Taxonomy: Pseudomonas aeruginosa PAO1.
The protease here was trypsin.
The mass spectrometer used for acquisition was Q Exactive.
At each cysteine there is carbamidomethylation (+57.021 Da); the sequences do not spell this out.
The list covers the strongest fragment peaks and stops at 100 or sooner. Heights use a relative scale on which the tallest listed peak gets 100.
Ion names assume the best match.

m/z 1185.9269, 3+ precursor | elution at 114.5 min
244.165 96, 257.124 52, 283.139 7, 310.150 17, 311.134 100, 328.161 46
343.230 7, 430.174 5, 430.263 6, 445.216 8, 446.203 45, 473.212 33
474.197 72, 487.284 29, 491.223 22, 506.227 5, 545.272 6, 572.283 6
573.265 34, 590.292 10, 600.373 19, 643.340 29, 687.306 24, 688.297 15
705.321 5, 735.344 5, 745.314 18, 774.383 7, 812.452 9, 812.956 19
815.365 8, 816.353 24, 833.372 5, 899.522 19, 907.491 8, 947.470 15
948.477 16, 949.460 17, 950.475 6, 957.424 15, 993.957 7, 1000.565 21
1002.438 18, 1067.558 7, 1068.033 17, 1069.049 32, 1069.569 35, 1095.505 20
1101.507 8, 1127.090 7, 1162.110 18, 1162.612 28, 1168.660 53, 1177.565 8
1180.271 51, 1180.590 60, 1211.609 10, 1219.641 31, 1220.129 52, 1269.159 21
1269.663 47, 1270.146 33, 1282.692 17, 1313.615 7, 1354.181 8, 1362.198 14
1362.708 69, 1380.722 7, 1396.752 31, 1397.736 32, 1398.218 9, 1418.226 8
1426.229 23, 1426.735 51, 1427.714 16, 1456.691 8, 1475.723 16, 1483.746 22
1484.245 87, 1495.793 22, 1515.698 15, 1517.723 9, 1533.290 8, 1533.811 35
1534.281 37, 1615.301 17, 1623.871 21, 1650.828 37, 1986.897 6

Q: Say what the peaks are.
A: 244.165 (y2 +PK), 343.230 (y3 +V), 430.263 (y4 +S), 487.284 (y5 +G), 600.373 (y6 +I), 899.522 (y9 +GEI), 1000.565 (y10 +T), 1168.660 (y12 +PA), 1282.692 (y13 +N), 1396.752 (y14 +N), 1495.793 (y15 +V), 812.452 (y16++ +K), 1162.110 (y23++), 1219.641 (y24++ +D), 1269.159 (y25++ +V), 1362.198 (y26++ +W), 1397.736 (y27++ +A), 1426.229 (y28++ +G), 1483.746 (y29++ +D), 1533.290 (y30++ +V), 257.124 (b2 +QQ), 328.161 (b3 +A), 491.223 (b4 +Y), 590.292 (b5 +V), 705.321 (b6 +D), 833.372 (b8 +GA), 310.150 (b3-H2O), 311.134 (b3-NH3), 473.212 (b4-H2O), 474.197 (b4-NH3), 572.283 (b5-H2O), 573.265 (b5-NH3), 687.306 (b6-H2O), 688.297 (b6-NH3), 745.314 (b7-NH3), 815.365 (b8-H2O), 816.353 (b8-NH3), 1002.438 (b9-NH3), 1101.507 (b10-NH3), 1180.271 (p-NH3+++), 283.139 (int. NPA), 430.174 (int. DGAW), 1162.612 (y23++ isotope), 1269.663 (y25++ isotope), 1426.735 (y28++ isotope)

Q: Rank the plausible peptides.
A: QQAYVDGAWVDADNGQTIKVNNPATGEIIGSVPK
Probability correct: 99%